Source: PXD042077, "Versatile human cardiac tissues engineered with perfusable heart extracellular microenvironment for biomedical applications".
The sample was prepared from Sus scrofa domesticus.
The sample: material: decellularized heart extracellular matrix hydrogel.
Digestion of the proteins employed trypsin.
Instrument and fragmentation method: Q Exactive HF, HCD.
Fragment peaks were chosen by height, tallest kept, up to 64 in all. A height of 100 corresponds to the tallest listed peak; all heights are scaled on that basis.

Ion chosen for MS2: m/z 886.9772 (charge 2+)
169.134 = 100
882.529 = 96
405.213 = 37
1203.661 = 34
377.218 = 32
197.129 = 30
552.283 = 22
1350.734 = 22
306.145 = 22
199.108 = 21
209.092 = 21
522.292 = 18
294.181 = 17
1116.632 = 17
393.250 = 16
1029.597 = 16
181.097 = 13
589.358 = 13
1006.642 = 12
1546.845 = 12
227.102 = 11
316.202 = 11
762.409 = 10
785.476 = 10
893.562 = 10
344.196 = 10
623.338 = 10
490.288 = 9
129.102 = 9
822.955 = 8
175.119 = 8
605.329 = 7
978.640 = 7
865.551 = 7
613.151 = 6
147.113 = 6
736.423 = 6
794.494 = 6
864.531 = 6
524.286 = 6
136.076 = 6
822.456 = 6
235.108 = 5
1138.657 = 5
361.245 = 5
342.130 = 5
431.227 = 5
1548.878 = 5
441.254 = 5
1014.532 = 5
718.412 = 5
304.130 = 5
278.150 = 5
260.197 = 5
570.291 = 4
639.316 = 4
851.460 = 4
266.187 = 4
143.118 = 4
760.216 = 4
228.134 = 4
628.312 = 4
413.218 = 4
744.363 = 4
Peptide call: EPPVFSSFPPVVETLK
Probability correct: 99%
Other possibilities: n/a
Modified residues: none
Formula: C85H129N17O24
Mass error: +0.1 ppm
Explained intensity: 74%
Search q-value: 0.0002
Neutral mass: 1771.940 Da
Residues the ladder does not order: P3-V4, P10-V11
Fragment ions: y1-H2O (129.102); y1 (147.113); PV-CO internal (169.134); PV internal (197.129); a2 (199.108); b2-H2O (209.092); b2 (227.102); FS internal (235.108); y2 (260.197); PPV internal (294.181); b3-H2O (306.145); PVF internal (344.196); y3 (361.245); PPVV internal (393.250); b4-H2O (405.213); PVFS internal (431.227); y4 (490.288); PPVVE internal (522.292); b5-H2O (552.283); b5 (570.291); y5 (589.358); PPVVET internal (623.338); b6-H2O (639.316); b7 (744.363); y7 (785.476); y15 2+ (822.456); y15 2+ 13C (822.955); y8 (882.529); y9 (1029.597); y10 (1116.632); y11 (1203.661); y12 (1350.734); y14 (1546.845)